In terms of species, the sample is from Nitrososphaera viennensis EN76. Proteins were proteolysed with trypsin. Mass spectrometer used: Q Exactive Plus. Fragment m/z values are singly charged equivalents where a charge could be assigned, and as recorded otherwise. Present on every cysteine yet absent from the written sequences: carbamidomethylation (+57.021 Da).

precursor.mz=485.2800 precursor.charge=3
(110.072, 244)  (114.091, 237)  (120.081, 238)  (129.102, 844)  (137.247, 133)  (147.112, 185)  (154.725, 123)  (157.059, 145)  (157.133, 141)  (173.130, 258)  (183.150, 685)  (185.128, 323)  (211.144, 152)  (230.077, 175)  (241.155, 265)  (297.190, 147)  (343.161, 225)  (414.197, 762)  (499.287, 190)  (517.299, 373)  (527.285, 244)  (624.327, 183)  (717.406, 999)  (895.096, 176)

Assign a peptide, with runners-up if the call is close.
IANDLPLSIEQLK [99%]

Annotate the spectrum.
129.102  y1-H2O+
147.112  y1+
157.133  a2+
183.150  int(LP-CO)
185.128  b2+
211.144  int(LP)
230.077  int(ND)
343.161  int(NDL)
414.197  b4+
499.287  y4-H2O+
517.299  y4+
527.285  b5+
624.327  b6+
717.406  y6+